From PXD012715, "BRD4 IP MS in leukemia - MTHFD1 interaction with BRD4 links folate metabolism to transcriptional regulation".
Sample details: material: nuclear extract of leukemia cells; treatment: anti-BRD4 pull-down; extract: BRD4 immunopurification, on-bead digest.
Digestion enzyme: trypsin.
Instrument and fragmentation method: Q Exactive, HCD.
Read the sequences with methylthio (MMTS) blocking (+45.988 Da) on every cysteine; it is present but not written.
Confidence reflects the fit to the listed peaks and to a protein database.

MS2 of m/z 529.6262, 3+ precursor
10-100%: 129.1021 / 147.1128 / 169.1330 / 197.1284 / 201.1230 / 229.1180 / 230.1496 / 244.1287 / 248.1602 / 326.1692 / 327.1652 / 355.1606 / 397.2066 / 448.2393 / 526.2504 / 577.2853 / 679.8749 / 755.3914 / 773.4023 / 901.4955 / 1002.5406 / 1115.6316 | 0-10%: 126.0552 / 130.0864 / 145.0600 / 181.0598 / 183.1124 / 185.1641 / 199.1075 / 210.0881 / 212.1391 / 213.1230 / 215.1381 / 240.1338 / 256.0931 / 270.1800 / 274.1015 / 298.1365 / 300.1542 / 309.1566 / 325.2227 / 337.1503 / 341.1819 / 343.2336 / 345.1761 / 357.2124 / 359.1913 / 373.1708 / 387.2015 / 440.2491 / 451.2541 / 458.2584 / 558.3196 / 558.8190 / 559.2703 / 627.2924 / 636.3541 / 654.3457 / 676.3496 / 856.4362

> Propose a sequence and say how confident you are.
VESGVLTKPVEAETK
Match confidence: high

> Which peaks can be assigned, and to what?
773.4023 is y7, 201.1230 is a2, 129.1021 is y1-H2O, 244.1287 is SGV internal, 229.1180 is b2, 248.1602 is y2, 230.1496 is y2-H2O, 1002.5406 is y9, 448.2393 is y4, 526.2504 is PVEAE internal, 901.4955 is y8, 755.3914 is y7-H2O, 326.1692 is PVE internal, 577.2853 is y5, 169.1330 is PV-CO internal, 147.1128 is y1, 397.2066 is PVEA internal, 1115.6316 is y10, 355.1606 is b4-H2O, 679.8749 is y13 2+, 197.1284 is PV internal, 345.1761 is a4, 359.1913 is y3-H2O, 215.1381 is LT internal, 451.2541 is y8 2+, 373.1708 is b4, 357.2124 is SGVL internal, 559.2703 is y5-H2O, 558.8190 is y10 2+ isotope, 130.0864 is y1-NH3, 325.2227 is KPV internal, 343.2336 is LTK internal, 387.2015 is y7 2+, 274.1015 is ESG internal, 256.0931 is ESG-H2O internal, 558.3196 is y10 2+, 676.3496 is y6, 627.2924 is PVEAET internal, 636.3541 is y12 2+, 270.1800 is GVL internal, 300.1542 is VEA internal, 298.1365 is b3-H2O, 145.0600 is SG internal

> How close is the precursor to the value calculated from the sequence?
Calculation gives m/z 529.6260, hence an error of +0.3 ppm.

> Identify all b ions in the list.
b2 and b4.

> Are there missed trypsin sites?
Missed sites: 0.